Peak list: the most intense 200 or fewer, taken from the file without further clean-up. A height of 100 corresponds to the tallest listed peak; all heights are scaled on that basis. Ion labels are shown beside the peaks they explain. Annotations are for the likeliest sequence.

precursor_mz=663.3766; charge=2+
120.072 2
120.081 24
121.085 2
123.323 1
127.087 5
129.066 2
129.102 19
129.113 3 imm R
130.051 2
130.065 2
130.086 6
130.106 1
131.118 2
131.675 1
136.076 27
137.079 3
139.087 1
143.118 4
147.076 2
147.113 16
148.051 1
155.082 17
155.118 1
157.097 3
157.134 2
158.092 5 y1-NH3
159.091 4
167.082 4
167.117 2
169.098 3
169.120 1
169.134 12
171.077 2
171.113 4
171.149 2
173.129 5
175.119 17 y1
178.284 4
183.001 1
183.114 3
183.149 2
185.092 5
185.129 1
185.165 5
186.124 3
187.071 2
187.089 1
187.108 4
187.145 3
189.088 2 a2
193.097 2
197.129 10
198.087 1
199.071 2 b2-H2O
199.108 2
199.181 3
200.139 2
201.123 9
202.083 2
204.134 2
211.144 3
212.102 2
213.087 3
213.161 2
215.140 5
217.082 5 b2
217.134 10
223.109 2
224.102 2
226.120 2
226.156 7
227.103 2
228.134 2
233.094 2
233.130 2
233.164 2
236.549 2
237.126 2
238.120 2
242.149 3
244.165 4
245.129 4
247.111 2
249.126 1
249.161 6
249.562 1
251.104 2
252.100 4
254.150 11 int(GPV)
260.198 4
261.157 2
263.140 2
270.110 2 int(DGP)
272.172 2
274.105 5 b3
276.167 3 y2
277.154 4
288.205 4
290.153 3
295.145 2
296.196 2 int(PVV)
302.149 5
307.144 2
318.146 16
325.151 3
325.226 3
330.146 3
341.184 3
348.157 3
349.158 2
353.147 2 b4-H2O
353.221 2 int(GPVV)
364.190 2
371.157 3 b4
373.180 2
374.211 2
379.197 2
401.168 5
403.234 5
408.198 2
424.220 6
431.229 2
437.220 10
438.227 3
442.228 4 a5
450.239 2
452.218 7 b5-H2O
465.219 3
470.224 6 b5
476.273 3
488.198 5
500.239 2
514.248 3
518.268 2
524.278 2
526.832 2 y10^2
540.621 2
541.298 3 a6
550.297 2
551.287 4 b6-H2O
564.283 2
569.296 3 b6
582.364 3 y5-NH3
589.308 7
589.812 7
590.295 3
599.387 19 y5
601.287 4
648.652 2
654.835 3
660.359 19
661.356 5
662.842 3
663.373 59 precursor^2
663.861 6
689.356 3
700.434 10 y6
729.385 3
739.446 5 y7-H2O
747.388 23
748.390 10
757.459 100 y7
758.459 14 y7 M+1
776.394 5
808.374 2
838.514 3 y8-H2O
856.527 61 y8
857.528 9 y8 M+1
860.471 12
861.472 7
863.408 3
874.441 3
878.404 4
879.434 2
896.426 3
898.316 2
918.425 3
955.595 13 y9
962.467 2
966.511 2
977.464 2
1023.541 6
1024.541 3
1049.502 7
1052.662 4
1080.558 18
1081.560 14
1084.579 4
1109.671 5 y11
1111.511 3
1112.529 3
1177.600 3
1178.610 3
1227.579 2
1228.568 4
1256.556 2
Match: TDGPVVGTPLITR (99%)
Mods: none
Calculated mass: 1324.7351 Da
Mass error: +2.7 ppm
Intensity explained: 36%
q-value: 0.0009
Observed mass: 1324.739 Da

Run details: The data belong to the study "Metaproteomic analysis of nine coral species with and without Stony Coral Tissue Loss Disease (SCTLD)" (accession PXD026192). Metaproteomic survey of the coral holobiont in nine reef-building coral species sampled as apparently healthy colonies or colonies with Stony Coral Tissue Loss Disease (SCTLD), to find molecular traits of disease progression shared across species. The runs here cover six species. Experimental condition: organism: Pseudodiploria strigosa; material: coral nubbin (tissue with skeleton). The protease here was trypsin. The mass spectrometer was Orbitrap Fusion Lumos.